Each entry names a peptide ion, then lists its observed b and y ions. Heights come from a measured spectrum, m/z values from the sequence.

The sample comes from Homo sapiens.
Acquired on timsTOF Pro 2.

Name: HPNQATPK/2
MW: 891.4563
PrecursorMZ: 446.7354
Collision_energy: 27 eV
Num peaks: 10
235.119 47 b2
244.166 53 y2
345.213 17 y3
349.162 32 b3
416.250 18 y4
477.220 31 b4
548.258 23 b5
649.305 46 b6
658.352 48 y6
755.405 100 y7

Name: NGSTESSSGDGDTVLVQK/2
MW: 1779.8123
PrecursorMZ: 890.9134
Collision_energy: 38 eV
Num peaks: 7
275.171 43 y2
487.324 53 y4
489.194 72 b5
586.392 78 y5
750.290 100 b8
974.515 82 y9
1094.387 42 b12

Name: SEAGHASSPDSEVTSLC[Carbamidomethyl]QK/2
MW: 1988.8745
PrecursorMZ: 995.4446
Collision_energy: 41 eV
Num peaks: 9
435.202 22 y3
482.199 48 b5
553.237 89 b6
635.318 50 y5
640.269 100 b7
727.301 52 b8
736.366 67 y6
939.380 70 b10
1155.455 52 b12

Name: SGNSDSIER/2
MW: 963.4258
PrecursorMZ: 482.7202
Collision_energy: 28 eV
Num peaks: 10
259.104 100 b3
304.162 25 y2
346.136 35 b4
417.246 77 y3
461.163 40 b5
504.278 56 y4
619.305 89 y5
706.337 93 y6
820.380 59 y7
877.401 38 y8

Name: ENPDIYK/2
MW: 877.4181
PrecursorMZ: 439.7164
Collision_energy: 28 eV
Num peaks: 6
310.176 44 y2
423.260 14 y3
456.173 26 b4
538.287 40 y4
635.340 100 y5
749.383 34 y6

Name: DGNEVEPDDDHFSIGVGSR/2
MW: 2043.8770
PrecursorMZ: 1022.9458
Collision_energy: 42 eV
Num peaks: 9
319.172 92 y3
416.141 45 b4
418.241 100 y4
475.262 55 y5
588.346 45 y6
644.252 62 b6
675.378 81 y7
822.447 51 y8
959.506 21 y9

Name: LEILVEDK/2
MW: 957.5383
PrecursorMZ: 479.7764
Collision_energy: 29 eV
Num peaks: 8
243.134 16 b2
262.140 67 y2
356.218 16 b3
391.182 60 y3
490.251 33 y4
603.335 100 y5
716.419 31 y6
845.461 64 y7

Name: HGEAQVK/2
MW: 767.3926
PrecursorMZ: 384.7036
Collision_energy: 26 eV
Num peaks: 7
246.181 21 y2
324.130 36 b3
395.167 37 b4
445.277 35 y4
523.226 100 b5
622.294 32 b6
631.341 44 y6